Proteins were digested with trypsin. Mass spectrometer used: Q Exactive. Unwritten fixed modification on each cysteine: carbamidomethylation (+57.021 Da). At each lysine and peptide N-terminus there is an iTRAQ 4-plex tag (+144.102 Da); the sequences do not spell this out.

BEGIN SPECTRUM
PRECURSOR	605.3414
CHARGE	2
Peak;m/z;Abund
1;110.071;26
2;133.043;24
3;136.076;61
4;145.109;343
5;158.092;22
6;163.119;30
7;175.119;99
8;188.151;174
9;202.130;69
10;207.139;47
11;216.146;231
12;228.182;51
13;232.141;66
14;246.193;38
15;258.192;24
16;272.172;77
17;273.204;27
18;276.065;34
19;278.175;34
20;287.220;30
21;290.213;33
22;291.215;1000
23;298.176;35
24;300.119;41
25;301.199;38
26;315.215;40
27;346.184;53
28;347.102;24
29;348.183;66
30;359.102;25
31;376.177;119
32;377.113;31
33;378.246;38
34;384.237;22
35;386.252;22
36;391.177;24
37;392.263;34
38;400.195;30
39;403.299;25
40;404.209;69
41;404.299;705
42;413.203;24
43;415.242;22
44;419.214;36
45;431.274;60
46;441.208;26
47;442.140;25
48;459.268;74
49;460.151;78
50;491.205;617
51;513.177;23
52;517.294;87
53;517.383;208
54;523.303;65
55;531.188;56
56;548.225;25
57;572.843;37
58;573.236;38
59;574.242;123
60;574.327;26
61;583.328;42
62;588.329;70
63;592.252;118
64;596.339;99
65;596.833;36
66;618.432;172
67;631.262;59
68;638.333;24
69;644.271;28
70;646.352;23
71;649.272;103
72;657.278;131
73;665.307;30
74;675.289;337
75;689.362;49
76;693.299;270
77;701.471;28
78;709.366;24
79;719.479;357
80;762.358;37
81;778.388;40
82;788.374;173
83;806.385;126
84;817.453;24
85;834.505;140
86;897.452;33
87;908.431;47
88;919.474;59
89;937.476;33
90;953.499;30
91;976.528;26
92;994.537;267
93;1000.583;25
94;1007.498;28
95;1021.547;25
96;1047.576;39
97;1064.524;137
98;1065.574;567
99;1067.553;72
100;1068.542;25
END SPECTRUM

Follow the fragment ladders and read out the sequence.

From precursor m/z 605.3414 and charge 2+, the neutral mass comes to 1208.668 Da.

Reading the y ions from the C-terminus, with water plus a proton (19.018) as the start:
y1 291.215: +272.197 = K(+144.10)
y2 404.299: +113.084 = L/I
y3 517.383: +113.084 = L/I
y4 618.432: +101.049 = T
y5 719.479: +101.047 = T
y6 834.505: +115.026 = D
y7 994.537: +160.032 = C(+57.02)
Whole peptide (MH+) minus the last y ion: 215.14 = A with the terminal +144.10

The b ladder begins at 1.007 (a proton) and is read from the N-terminus:
b1 216.146: +215.139 = A with the terminal +144.10
b2 376.177: +160.031 = C(+57.02)
b3 491.205: +115.028 = D
b4 592.252: +101.047 = T
b5 693.299: +101.047 = T
b6 806.385: +113.086 = L/I
b7 919.474: +113.089 = L/I
From the last b ion to the whole peptide (MH+ - H2O): 272.19 = K(+144.10)

Match = ACDTTILK, mass (calc.) = 1208.668 Da. The mass differences alone cannot distinguish L from I.

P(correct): 99%
Identified fragments:
| m/z | ion |
|---|---|
| 291.215 | y1 |
| 404.299 | y2 |
| 517.383 | y3 |
| 618.432 | y4 |
| 719.479 | y5 |
| 834.505 | y6 |
| 994.537 | y7 |
| 216.146 | b1 |
| 376.177 | b2 |
| 491.205 | b3 |
| 592.252 | b4 |
| 693.299 | b5 |
| 806.385 | b6 |
| 919.474 | b7 |
| 273.204 | y1-H2O |
| 701.471 | y5-H2O |
| 976.528 | y7-H2O |
| 574.242 | b4-H2O |
| 675.289 | b5-H2O |
| 788.374 | b6-H2O |
| 188.151 | a1 |
| 348.183 | a2 |
| 665.307 | a5 |
| 778.388 | a6 |
| 596.339 | p-H2O^2+ |
| 596.833 | p-NH3^2+ |
| 276.065 | internal CD |
| 359.102 | internal CDT-H2O |
| 377.113 | internal CDT |
| 133.043 | imm. C(cam) |
| 145.109 | intact tag |